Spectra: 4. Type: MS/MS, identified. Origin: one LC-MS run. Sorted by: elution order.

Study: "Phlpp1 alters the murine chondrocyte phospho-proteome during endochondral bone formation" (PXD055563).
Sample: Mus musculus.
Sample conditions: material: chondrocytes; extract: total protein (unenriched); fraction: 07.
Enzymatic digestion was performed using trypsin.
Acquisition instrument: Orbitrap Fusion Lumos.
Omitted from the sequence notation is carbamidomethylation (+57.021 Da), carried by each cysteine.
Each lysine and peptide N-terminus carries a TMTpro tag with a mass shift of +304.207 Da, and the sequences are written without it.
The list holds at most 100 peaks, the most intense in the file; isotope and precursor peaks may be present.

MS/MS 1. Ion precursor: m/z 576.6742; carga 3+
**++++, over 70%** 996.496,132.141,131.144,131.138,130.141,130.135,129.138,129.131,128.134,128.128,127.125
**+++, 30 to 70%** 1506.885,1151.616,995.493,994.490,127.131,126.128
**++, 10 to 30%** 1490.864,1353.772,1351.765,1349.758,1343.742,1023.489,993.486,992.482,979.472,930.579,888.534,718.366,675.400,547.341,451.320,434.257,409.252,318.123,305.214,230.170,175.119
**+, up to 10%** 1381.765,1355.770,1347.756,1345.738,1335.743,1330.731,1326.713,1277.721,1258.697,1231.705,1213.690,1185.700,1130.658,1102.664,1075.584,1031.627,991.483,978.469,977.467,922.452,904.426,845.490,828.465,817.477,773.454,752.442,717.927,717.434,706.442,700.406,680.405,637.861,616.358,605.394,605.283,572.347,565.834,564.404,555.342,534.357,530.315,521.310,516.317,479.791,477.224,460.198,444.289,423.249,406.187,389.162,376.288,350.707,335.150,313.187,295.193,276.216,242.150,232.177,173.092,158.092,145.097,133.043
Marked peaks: 126.13 = reporter ion, 127.13 = reporter ion, 127.13 = reporter ion, 128.13 = reporter ion, 128.13 = reporter ion, 129.13 = reporter ion, 129.14 = reporter ion, 130.14 = reporter ion, 130.14 = reporter ion, 131.14 = reporter ion, 131.14 = reporter ion, 132.14 = reporter ion, 295.19 = b(2)²⁺, 305.21 = intact tag, 350.71 = b(3)-NH3²⁺, 423.25 = b(4)²⁺, 451.32 = y(1), 479.79 = b(5)²⁺, 521.31 = b(6)-H2O²⁺, 530.32 = b(6)²⁺, 534.36 = y(2)-CH4SO, 555.34 = parent-CH4SO³⁺, 565.83 = b(7)²⁺, 572.35 = b(2)-NH3, 605.39 = y(3)-CH4SO, 700.41 = b(3)-NH3, 706.44 = y(4)-CH4SO, 717.43 = b(3), 828.47 = b(4)-NH3, 845.49 = b(4), 1102.66 = a(7), 1130.66 = b(7), 1213.69 = b(8)-CH4SO
Putative peptide: RQQQLTAM(+15.99)K, probability 90%
Molecular formula: C61[13C]14H132N18[15N]4O21S
Precursor error: -0.1 ppm
Matched intensity: 58%
Bond coverage: 7 of 8
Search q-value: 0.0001
Residues whose order the peaks leave open: R1-Q2
Further peaks fit a co-eluting peptide: ELQAACR [z=2] - 175.12 = y(1), 335.15 = y(2), 406.19 = y(3), 477.22 = y(4), 547.34 = b(2), 605.28 = y(5), 675.40 = b(3), 718.37 = y(6), 817.48 = b(5)

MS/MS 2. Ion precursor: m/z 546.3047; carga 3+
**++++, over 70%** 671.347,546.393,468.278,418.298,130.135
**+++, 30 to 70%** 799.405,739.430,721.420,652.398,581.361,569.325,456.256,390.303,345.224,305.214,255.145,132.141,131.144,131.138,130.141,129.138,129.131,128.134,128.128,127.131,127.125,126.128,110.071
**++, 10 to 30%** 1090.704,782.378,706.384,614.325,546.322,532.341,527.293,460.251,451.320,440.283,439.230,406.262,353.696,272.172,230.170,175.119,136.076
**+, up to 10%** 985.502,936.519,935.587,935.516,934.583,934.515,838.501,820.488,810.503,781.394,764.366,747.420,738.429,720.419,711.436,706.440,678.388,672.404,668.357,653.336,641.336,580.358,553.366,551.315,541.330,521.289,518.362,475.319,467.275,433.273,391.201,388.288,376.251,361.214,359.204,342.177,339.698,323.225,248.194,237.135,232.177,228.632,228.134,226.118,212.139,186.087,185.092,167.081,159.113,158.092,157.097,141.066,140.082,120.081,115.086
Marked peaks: 126.13 = reporter ion, 127.13 = reporter ion, 127.13 = reporter ion, 128.13 = reporter ion, 128.13 = reporter ion, 129.13 = reporter ion, 129.14 = reporter ion, 130.14 = reporter ion, 130.14 = reporter ion, 131.14 = reporter ion, 131.14 = reporter ion, 132.14 = reporter ion, 136.08 = imm. Y, 157.10 = int(PS-CO), 158.09 = y(1)-NH3, 167.08 = int(PS-H2O), 175.12 = y(1), 185.09 = int(PS), 186.09 = int(QG), 228.13 = int(VQ), 228.63 = y(4)²⁺, 255.15 = y(2)-NH3, 272.17 = y(2), 305.21 = intact tag, 342.18 = y(3)-NH3, 359.20 = y(3), 391.20 = y(8)-H2O²⁺, 439.23 = y(4)-NH3, 440.28 = a(1), 456.26 = y(4), 468.28 = b(1), 527.29 = y(5), 553.37 = a(2), 581.36 = b(2), 614.33 = y(6), 652.40 = b(3), 653.34 = y(7)-H2O, 671.35 = y(7), 711.44 = a(4), 721.42 = b(4)-H2O, 739.43 = b(4), 781.39 = y(8)-H2O, 782.38 = y(8)-NH3, 799.41 = y(8), 810.50 = a(5), 820.49 = b(5)-H2O, 838.50 = b(5), 985.50 = y(10)
Putative peptide: YIASVQGSAPSPR, probability 99%
Molecular formula: C66[13C]7H118N18[15N]2O22
Precursor error: +1.1 ppm
Matched intensity: 69%
Bond coverage: 12 of 12
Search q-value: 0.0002
Protein's organism: Mus musculus
Residues whose order the peaks leave open: none

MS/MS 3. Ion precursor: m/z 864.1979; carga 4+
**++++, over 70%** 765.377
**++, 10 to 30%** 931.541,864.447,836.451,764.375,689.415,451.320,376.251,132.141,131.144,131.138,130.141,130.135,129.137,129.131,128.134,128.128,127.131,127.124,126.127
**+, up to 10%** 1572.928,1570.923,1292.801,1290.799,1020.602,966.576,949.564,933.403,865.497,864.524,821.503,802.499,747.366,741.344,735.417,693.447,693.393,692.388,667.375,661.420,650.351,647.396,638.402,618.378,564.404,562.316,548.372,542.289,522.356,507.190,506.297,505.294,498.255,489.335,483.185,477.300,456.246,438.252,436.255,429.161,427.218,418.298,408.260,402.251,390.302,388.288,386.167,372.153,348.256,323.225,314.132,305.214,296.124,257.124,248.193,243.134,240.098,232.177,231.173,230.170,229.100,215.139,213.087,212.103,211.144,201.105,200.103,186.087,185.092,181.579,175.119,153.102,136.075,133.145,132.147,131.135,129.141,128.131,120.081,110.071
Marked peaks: 126.13 = reporter ion, 127.12 = reporter ion, 127.13 = reporter ion, 128.13 = reporter ion, 128.13 = reporter ion, 128.13 = reporter ion, 129.13 = reporter ion, 129.14 = reporter ion, 129.14 = reporter ion, 130.14 = reporter ion, 130.14 = reporter ion, 131.14 = reporter ion, 131.14 = reporter ion, 131.14 = reporter ion, 132.14 = reporter ion, 132.15 = reporter ion, 133.15 = reporter ion, 136.08 = imm. Y, 257.12 = int(ANA), 296.12 = int(PDT-H2O), 305.21 = intact tag, 314.13 = int(PDT), 348.26 = a(1), 372.15 = int(DANA), 376.25 = b(1), 386.17 = int(QQE), 402.25 = y(4)-H2O²⁺, 427.22 = int(PDTL), 429.16 = int(DPDT), 451.32 = y(1), 489.34 = b(2), 498.26 = int(PDTLA), 507.19 = int(PMYD), 564.40 = y(2), 618.38 = b(3), 661.42 = a(4), 689.42 = b(4), 693.45 = y(3), 802.50 = b(5), 821.50 = y(4), 931.54 = b(6), 949.56 = y(5), 1020.60 = y(6)
Putative peptide: ALEALEPMYDPDTLAQDANAAQQELK, probability 90%
Molecular formula: C138[13C]14H243N33[15N]4O51S
Precursor error: -0.2 ppm
Matched intensity: 57%
Bond coverage: 12 of 25
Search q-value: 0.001
Protein's organism: Mus musculus
Residues whose order the peaks leave open: P7-A20

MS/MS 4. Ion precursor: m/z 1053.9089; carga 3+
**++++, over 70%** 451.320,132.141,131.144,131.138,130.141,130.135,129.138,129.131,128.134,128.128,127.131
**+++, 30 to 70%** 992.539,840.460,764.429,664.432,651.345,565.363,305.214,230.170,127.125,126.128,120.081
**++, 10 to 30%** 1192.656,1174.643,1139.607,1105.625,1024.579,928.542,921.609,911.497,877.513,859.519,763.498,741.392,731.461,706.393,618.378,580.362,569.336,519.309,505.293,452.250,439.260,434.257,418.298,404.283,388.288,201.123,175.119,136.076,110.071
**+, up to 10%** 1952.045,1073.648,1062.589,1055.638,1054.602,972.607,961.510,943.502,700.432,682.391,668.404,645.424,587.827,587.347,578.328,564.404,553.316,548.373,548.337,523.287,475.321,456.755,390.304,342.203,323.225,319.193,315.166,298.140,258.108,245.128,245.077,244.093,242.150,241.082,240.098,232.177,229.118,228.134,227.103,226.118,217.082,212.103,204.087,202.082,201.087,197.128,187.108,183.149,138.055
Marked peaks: 120.08 = imm. F, 126.13 = reporter ion, 127.13 = reporter ion, 127.13 = reporter ion, 128.13 = reporter ion, 128.13 = reporter ion, 129.13 = reporter ion, 129.14 = reporter ion, 130.14 = reporter ion, 130.14 = reporter ion, 131.14 = reporter ion, 131.14 = reporter ion, 132.14 = reporter ion, 305.21 = intact tag, 315.17 = int(LSN), 342.20 = int(LLD), 451.32 = y(1), 452.25 = b(1), 523.29 = b(2), 548.34 = y(2)-NH3, 565.36 = y(2), 587.35 = b(3)-CH4SO, 651.35 = b(3), 664.43 = y(3), 700.43 = b(4)-CH4SO, 763.50 = y(4), 764.43 = b(4), 877.51 = b(5), 928.54 = b(6)-CH4SO, 992.54 = b(6), 1105.63 = b(7), 1174.64 = b(8)-H2O, 1192.66 = b(8)
Putative peptide: M(+15.99)AQLLDLSVDESEAFLSNLVVNK, probability 99%
Molecular formula: C127[13C]14H233N29[15N]4O45S
Precursor error: +0.6 ppm
Matched intensity: 68%
Bond coverage: 12 of 22
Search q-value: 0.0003
Protein's organism: Mus musculus
Residues whose order the peaks leave open: V9-L19